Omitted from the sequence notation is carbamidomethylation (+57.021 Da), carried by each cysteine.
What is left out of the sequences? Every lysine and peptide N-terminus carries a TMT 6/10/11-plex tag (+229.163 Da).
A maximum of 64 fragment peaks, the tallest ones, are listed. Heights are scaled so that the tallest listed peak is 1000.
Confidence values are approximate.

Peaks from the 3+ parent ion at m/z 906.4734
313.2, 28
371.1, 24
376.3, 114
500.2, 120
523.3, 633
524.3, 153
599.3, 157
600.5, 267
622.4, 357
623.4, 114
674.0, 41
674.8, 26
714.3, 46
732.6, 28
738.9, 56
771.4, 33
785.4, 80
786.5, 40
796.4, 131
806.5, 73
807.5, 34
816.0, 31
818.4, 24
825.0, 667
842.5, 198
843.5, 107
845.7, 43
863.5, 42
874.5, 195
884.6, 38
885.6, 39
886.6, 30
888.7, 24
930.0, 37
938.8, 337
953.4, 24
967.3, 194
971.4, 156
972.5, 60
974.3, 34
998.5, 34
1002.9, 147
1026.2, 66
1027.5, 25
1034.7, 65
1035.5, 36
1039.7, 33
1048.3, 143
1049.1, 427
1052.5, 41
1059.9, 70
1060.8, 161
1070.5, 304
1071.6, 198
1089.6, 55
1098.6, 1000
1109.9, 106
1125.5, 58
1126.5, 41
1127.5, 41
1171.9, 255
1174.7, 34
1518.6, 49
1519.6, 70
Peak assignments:
y1 +K 376.3
y4 +NM[+15.9949]T[+79.9663] 818.4
y6 +LS[+79.9663] 1098.6
y8(2+) +NK 785.4
y10(2+) +SL 885.6
y13(2+) +NPS 1034.7
y14(2+) +A 1070.5
b16(2+) 1171.9
y5-18 967.3
y15-98(2+) 1089.6
a4 622.4
Peptide candidates:
1. IVHANPSSLNKLS[+79.9663]NM[+15.9949]T[+79.9663]K (prob. 30%)
2. IVHANPS[+79.9663]SLNKLS[+79.9663]NM[+15.9949]TK (prob. 20%)
3. IVHANPS[+79.9663]S[+79.9663]LNKLSNM[+15.9949]TK (prob. 20%)
4. IVHANPS[+79.9663]SLNKLSNM[+15.9949]T[+79.9663]K (prob. 15%)
5. none of these (prob. 15%)

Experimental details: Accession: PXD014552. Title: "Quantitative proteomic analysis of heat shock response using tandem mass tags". Biological source: Saccharomyces cerevisiae. Recorded for this sample: run type: fraction series; method: TMT 2-plex, multinotch SPS-MS3, Orbitrap Fusion; fraction: super-fraction 2. The fragment scans are low resolution (about ±0.5 m/z).